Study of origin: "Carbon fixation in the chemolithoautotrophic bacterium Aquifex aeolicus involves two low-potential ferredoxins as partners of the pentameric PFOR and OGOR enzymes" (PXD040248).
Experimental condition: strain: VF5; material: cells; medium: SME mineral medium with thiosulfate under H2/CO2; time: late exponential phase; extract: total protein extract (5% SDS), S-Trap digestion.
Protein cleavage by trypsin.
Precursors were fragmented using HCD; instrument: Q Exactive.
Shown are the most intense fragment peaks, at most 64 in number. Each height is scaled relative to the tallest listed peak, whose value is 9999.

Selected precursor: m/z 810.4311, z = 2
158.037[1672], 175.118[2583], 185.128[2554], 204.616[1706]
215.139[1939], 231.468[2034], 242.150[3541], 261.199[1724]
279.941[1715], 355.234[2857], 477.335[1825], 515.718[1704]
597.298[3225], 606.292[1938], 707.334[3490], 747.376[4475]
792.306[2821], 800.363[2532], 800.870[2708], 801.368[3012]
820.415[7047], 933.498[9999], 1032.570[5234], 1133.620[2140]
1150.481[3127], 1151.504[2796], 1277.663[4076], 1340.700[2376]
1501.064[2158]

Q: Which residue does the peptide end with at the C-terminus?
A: That is arginine (R).

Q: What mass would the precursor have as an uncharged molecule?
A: Result 1618.848 Da; calc: (m/z − 1.00728) × 2.

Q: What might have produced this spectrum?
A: LASAGSTVIITGTSGER (very high, 99%)

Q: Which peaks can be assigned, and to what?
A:
- y1, 175.118
- y6, 606.292
- y7, 707.334
- y8, 820.415
- y9, 933.498
- y10, 1032.570
- y11, 1133.620
- y13, 1277.663
- b2, 185.128
- int. IT, 215.139

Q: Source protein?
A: 3-oxoacyl-[acyl-carrier-protein] reductase FabG (fabG, O67610), residues 27 to 43.

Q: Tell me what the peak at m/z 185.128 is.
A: The ion at m/z 185.128 is b2, corresponding to the first 2 residues (LA), charge 1+.

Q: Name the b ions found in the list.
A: b2.